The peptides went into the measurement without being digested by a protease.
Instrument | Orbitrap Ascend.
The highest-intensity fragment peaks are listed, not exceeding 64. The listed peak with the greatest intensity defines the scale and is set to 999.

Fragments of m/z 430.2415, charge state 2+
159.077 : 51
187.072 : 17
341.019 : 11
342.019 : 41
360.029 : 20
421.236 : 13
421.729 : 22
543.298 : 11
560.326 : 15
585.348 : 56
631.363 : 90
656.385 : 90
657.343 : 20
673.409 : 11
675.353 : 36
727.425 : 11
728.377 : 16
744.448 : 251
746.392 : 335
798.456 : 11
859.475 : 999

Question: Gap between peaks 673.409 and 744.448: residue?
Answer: The gap comes to 71.039. The residue that fits is alanine (A), residue mass 71.037.

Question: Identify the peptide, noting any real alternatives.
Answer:
#1 DAASRRAL	confident

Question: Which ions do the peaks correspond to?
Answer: 673.409 [y6]; 744.448 [y7]; 187.072 [b2]; 657.343 [b6]; 728.377 [b7]; 585.348 [y5-NH3]; 656.385 [y6-NH3]; 727.425 [y7-NH3]; 159.077 [a2]; 421.236 [precursor-H2O++]; 421.729 [precursor-NH3++]; 859.475 [precursor]

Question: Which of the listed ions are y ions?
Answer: y6 and y7.